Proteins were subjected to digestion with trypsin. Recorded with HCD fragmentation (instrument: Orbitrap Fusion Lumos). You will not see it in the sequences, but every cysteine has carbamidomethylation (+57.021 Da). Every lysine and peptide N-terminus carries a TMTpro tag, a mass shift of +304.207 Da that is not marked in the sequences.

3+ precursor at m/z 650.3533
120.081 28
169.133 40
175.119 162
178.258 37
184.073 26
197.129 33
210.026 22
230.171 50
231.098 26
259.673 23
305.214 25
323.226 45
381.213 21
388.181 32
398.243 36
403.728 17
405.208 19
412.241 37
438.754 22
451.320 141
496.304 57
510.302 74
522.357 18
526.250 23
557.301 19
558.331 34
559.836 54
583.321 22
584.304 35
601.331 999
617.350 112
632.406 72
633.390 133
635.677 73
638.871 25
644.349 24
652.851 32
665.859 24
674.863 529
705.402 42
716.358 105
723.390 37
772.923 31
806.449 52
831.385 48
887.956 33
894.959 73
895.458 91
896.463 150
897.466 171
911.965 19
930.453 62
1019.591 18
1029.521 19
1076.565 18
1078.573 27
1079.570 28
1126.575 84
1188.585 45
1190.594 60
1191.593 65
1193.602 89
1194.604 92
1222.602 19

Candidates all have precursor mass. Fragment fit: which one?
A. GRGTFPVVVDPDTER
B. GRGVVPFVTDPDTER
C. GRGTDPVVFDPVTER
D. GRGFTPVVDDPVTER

D; GRGFTPVVDDPVTER. Per candidate, the matched b and y ions number 14 for A, 6 for B, 10 for C and 17 for D.

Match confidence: 99%
Peak assignments: 120.08 -> Imm-F | 169.13 -> internal-PV-CO | 175.12 -> y1 | 197.13 -> internal-PV | 231.10 -> internal-TE | 259.67 -> b2++ | 305.21 -> cleaved tag | 388.18 -> y3-NH3 | 403.73 -> b5-NH3++ | 405.21 -> y3 | 412.24 -> b5++ | 510.30 -> b7++ | 526.25 -> internal-PVVDD | 558.33 -> b3-NH3 | 559.84 -> b8++ | 583.32 -> y5-H2O | 584.30 -> y5-NH3 | 601.33 -> y5 | 617.35 -> b9++ | 644.35 -> prec-H2O+++ | 665.86 -> b10-H2O++ | 674.86 -> b10++ | 705.40 -> b4-NH3 | 716.36 -> y6 | 723.39 -> b11++ | 772.92 -> b12++ | 806.45 -> b5-NH3 | 831.39 -> y7 | 930.45 -> y8 | 1019.59 -> b7 | 1029.52 -> y9 | 1126.58 -> y10